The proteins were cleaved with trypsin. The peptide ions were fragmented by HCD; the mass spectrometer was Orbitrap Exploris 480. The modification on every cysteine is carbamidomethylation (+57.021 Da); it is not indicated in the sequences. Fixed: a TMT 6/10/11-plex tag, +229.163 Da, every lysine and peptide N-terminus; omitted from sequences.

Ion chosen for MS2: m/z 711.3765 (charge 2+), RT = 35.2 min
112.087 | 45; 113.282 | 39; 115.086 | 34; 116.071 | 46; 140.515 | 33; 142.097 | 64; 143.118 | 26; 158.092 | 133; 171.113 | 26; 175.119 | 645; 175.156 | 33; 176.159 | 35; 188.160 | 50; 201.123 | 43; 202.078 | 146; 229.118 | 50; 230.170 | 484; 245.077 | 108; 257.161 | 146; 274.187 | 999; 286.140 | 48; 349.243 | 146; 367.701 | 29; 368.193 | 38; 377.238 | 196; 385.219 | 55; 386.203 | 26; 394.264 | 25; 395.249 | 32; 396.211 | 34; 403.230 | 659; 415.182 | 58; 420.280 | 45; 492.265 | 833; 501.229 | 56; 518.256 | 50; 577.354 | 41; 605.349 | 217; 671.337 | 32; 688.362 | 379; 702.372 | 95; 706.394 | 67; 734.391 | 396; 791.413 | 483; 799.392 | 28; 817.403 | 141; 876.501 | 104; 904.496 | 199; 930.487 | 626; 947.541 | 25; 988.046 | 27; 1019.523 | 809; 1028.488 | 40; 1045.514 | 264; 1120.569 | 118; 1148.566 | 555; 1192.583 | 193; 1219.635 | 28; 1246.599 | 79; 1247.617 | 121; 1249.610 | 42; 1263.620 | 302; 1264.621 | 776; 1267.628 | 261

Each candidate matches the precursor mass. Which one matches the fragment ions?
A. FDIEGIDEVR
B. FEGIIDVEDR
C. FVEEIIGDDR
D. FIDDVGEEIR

Answer: A
Looking at matched b and y ions, we get 16 for A, 6 for B, 8 for C and 7 for D.

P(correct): 99%
Explained peaks:
y2: 274.187
b2: 492.265
b7: 1019.523
y3: 403.230
y1: 175.119
y8: 930.487
b8: 1148.566
intact tag: 230.170
b5: 791.413
b4: 734.391
y6: 688.362
y9: 1045.514
b3: 605.349
b6: 904.496
b1: 377.238
y2-17: 257.161
a1: 349.243
y7: 817.403
y1-17: 158.092
a8: 1120.569
internal-DE: 245.077
a6: 876.501
precursor-18^2+: 702.372
a4: 706.394
internal-DIEG: 415.182
y4-17: 501.229
y3-18: 385.219
internal-DI: 229.118
y4: 518.256
internal-GID: 286.140
imm. R-17: 112.087
internal-DI-28: 201.123
a3: 577.354
y9-17: 1028.488
y6-17: 671.337
y7-18: 799.392
internal-GI: 171.113
y3-17: 386.203
internal-GI-28: 143.118